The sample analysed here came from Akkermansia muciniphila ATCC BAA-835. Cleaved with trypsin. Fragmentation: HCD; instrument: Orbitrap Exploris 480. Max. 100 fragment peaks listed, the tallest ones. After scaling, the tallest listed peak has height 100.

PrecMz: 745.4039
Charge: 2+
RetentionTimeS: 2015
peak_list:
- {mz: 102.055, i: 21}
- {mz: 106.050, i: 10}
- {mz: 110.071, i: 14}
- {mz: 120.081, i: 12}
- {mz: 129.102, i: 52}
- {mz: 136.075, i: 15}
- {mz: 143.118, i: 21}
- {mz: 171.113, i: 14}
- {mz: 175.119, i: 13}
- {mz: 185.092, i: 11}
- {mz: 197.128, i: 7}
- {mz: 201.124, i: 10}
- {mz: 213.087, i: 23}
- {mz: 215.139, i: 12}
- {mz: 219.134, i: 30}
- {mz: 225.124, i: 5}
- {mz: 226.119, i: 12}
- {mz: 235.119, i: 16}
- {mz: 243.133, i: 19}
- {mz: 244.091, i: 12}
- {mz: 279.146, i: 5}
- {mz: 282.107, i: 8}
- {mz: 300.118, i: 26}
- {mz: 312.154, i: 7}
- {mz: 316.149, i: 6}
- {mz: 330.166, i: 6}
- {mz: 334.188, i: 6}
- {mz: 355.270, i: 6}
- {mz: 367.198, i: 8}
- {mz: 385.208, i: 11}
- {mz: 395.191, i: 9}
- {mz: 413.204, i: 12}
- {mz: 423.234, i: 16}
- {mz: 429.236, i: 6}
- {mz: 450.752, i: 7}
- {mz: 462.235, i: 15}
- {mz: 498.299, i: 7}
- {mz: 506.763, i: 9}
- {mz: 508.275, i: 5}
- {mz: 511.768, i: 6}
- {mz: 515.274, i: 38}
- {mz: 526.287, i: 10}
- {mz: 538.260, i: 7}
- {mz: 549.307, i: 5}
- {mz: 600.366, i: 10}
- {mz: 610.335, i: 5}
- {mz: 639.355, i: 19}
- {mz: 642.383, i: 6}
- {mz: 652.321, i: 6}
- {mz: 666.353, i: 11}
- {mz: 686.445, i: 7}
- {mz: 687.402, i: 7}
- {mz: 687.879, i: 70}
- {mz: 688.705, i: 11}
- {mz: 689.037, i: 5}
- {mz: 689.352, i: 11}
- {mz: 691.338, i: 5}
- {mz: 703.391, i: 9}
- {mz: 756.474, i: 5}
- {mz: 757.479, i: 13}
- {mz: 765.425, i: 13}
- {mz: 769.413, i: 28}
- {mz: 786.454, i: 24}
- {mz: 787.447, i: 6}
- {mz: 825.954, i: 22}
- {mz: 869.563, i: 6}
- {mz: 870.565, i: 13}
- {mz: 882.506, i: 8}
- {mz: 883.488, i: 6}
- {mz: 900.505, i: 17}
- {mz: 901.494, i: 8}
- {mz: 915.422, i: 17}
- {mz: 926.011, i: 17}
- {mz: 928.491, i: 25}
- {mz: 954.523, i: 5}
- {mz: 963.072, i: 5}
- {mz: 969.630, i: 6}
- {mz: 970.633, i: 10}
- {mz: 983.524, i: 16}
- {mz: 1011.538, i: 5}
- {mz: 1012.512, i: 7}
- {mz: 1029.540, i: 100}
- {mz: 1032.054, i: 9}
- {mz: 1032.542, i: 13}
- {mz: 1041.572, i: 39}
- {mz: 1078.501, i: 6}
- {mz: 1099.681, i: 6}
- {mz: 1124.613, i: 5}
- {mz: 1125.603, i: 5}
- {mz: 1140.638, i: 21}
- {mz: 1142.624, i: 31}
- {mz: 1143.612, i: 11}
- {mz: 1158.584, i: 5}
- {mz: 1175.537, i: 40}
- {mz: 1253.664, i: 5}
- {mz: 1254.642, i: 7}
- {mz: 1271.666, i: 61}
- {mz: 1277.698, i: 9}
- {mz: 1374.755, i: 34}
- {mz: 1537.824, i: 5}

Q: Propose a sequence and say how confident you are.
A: KLLNMSVNEIELS
Assignment confidence: near certain

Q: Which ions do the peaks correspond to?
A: 102.055 is E immonium, 106.050 is y1, 201.124 is y2-H2O, 219.134 is y2, 330.166 is y3-H2O, 355.270 is b3, 450.752 is b8^2+, 506.763 is b9-NH3^2+, 515.274 is b9^2+, 786.454 is b7, 900.505 is b8, 1011.538 is b9-H2O, 1012.512 is b9-NH3, 1029.540 is b9, 1124.613 is b10-H2O, 1125.603 is b10-NH3, 1142.624 is b10, 1253.664 is b11-H2O, 1254.642 is b11-NH3, 1271.666 is b11

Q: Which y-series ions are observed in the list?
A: y1 and y2.

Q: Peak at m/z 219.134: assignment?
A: Identity of m/z 219.134: y2 - the last 2 residues (LS), charge 1+.